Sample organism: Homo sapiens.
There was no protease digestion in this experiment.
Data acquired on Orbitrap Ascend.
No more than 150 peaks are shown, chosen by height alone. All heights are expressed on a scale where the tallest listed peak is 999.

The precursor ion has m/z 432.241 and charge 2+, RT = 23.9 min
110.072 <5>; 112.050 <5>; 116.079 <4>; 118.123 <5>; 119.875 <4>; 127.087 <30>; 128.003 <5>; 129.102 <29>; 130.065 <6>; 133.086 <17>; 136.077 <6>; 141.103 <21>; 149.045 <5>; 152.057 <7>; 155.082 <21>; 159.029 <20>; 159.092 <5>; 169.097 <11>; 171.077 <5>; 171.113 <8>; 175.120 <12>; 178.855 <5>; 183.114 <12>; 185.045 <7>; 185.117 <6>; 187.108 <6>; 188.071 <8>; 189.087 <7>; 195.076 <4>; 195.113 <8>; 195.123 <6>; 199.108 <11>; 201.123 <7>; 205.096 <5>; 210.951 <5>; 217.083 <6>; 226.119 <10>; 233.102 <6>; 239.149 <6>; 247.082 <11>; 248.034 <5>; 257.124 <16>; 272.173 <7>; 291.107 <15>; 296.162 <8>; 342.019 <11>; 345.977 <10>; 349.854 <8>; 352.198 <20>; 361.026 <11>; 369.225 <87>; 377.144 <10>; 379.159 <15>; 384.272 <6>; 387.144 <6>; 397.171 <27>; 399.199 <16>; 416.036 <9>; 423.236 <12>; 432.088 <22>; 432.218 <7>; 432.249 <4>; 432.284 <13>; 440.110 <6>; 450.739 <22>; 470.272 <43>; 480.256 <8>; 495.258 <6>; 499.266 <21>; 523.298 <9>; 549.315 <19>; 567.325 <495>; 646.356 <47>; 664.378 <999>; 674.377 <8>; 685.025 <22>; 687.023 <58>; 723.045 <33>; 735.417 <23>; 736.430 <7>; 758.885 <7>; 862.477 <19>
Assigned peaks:
175.120  y1 +R
272.173  y2 +P
369.225  y3 +P
470.272  y4 +T
567.325  y5 +P
664.378  y6 +P
735.417  y7 +A
495.258  b6
352.198  y3-NH3
549.315  y5-H2O
423.236  precursor-H2O^2
141.103  int(AP-CO)
169.097  int(AP)
171.113  int(PT-CO)
195.113  int(PP)
199.108  int(PT)
296.162  int(PPT)
Ranked matches:
1. GAAPPTPPR (prob. 99%)
Modified residues: none | Elemental formula: C38H62N12O11 | Intensity explained: 70% | Bonds covered: 7 of 8 | From protein: Latent-transforming growth factor beta-binding protein 2 (LTBP2, Q14767) | Location: 152-160